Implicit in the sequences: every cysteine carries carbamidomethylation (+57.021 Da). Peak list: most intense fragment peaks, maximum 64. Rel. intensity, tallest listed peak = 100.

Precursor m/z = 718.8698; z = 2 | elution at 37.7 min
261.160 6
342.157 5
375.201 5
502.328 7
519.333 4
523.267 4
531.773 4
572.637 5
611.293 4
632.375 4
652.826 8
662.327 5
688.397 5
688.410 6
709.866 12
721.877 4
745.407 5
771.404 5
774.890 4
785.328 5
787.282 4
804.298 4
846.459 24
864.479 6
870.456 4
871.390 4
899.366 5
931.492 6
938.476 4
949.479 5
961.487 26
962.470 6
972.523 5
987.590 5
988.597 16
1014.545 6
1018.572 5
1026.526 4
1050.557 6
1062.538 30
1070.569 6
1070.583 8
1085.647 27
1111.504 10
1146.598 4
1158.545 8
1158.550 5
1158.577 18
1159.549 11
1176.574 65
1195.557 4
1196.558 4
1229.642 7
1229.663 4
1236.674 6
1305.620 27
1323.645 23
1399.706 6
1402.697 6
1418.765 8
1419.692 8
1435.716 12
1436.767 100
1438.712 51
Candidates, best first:
- IFNTDTNEELLK, probability 0.50
- IFNTDTNEELIK, probability 0.50
The sequence fits with Ile and with Leu.
Annotation, taking the likeliest candidate:
b2 261.16
b3 375.20
y4 502.33
y9 2+ 531.77
y11 2+ 662.33
prec-H2O 2+ 709.87
y6 745.41
y7 846.46
y8 961.49
y9 1062.54
y10-H2O 1158.55
y10 1176.57
y11-H2O 1305.62
y11 1323.65

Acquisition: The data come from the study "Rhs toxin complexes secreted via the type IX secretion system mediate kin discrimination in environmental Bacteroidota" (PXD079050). Sample organism: Chryseobacterium nematophagum. Conditions of this sample: material: culture supernatant (secreted proteins); time: overnight culture; extract: TCA precipitation. Protease for the digest: trypsin. Instrument = timsTOF HT.